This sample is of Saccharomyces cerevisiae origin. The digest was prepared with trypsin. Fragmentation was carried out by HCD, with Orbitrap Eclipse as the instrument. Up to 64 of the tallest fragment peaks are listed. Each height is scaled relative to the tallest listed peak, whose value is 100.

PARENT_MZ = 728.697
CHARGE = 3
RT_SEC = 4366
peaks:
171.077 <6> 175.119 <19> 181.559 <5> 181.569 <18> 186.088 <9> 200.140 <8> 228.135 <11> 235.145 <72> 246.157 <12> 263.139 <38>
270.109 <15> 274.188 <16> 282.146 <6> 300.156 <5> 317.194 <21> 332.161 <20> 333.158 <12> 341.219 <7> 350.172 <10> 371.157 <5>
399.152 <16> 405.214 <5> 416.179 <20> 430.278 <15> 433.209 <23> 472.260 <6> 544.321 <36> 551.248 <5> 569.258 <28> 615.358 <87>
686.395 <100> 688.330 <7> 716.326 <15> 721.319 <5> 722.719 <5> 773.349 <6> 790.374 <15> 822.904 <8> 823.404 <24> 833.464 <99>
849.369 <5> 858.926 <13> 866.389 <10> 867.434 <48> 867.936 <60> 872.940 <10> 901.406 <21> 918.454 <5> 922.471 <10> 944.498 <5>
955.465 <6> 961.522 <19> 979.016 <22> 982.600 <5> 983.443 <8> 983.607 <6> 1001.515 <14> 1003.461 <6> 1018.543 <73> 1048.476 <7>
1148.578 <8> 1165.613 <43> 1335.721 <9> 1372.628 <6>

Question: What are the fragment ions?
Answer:
- y1 +R, 175.12
- y2 +A, 246.16
- y3 +A, 317.19
- y4 +L, 430.28
- y5 +N, 544.32
- y6 +A, 615.36
- y7 +A, 686.40
- y8 +F, 833.46
- y9 +Q, 961.52
- y10 +G, 1018.54
- y11 +F, 1165.61
- y12 +K(ac), 1335.72
- y16 2+, 867.43
- b2 +VY, 263.14
- b3 +S, 350.17
- b8, 849.37
- y9-NH3, 944.50
- y10-NH3, 1001.52
- y11-NH3, 1148.58
- y16-NH3 2+, 858.93
- b3-H2O, 332.16
- b4-H2O, 433.21
- a2, 235.15
- int GQ, 186.09
- int NL-CO, 200.14
- int NL, 228.14
- int PGD, 270.11
- int EK(ac)-H2O, 282.15
- int EK(ac), 300.16
- int FGQ, 333.16
- int TPGD, 371.16
- int PGDE, 399.15
- int PGDEK(ac), 569.26
- int PGDEK(ac)F, 716.33
- y16 2+ isotope, 867.94

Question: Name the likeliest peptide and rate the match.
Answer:
1) VYSTPGDEK(ac)FGQFAANLAAR, confident

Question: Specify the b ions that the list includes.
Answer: b2, b3 and b8.

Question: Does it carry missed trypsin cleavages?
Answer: No.